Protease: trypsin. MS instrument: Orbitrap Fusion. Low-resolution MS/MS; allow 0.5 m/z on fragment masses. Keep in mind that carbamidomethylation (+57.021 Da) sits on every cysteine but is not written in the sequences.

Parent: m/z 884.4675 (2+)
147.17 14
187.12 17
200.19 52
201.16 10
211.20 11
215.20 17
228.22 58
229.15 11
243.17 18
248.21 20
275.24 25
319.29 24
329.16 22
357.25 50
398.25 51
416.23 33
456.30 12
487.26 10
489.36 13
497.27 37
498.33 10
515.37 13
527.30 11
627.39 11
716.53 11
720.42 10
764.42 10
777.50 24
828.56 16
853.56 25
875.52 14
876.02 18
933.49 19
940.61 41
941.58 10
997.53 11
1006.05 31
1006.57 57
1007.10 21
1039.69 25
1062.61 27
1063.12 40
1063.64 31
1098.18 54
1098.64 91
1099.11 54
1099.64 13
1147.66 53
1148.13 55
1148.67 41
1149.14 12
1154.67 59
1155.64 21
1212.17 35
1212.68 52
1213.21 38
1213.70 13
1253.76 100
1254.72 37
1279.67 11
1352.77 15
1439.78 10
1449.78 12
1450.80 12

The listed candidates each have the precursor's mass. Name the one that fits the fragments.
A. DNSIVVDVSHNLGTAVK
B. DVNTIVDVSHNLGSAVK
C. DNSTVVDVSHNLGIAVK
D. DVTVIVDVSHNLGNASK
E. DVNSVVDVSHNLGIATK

E fits best.

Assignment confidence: 99%
Identified fragments: 147.17: y1 | 248.21: y2 | 319.29: y3 | 489.36: y5 | 716.53: y7 | 853.56: y8 | 940.61: y9 | 1039.69: y10 | 1154.67: y11 | 1253.76: y12 | 627.39: y12^2 | 1352.77: y13 | 1439.78: y14 | 720.42: y14^2 | 777.50: y15^2 | 215.20: b2 | 329.16: b3 | 416.23: b4 | 515.37: b5 | 828.56: b8 | 1279.67: b12 | 1449.78: b14 | 398.25: b4-H2O | 497.27: b5-H2O | 187.12: a2 | 487.26: a5 | 875.52: parent-H2O^2 | 941.58: y9+i | 1155.64: y11+i | 1254.72: y12+i | 1450.80: b14+i